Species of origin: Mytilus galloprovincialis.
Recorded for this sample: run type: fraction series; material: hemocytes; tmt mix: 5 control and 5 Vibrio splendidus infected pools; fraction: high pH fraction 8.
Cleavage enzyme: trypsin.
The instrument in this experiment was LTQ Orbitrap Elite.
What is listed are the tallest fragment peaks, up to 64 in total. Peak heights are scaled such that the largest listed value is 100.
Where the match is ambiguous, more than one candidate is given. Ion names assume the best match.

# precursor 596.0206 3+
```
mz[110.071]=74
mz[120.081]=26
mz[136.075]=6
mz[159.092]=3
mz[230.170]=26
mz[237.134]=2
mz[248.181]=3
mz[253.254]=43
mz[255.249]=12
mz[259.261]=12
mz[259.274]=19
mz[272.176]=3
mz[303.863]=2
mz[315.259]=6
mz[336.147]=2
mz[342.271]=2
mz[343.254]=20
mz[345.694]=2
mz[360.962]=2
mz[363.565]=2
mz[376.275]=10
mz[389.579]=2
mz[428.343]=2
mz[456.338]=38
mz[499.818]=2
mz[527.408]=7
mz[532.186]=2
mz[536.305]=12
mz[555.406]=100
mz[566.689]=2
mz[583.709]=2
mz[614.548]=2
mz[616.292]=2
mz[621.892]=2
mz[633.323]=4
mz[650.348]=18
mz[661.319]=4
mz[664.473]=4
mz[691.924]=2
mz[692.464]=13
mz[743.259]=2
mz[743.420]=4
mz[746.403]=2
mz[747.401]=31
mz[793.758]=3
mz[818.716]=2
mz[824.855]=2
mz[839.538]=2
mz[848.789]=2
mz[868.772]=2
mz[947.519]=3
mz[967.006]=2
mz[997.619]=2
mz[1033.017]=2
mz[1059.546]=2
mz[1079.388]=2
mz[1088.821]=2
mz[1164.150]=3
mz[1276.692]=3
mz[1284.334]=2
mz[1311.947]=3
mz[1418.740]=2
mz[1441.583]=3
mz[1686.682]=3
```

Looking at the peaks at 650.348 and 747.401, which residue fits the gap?
Measured gap 97.053 versus residue mass 97.053: a match to proline (P).

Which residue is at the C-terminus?
K, lysine.

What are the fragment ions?
y1 376.28, y2 536.31, y3 650.35, y4 747.40, y6 947.52, b1 343.25, b2 456.34, b3 555.41, b4 692.46, b5 839.54, y3-NH3 633.32, a1 315.26, a2 428.34, a3 527.41, a4 664.47, internal VH 237.13, Imm-H 110.07, Imm-F 120.08, whole tag 230.17

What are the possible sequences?
1. (tmt)-IIVHFSLPNC(cam)K(tmt), high, 99%

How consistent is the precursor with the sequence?
That is an error of +1.3 ppm, since the calculated m/z is 596.0198.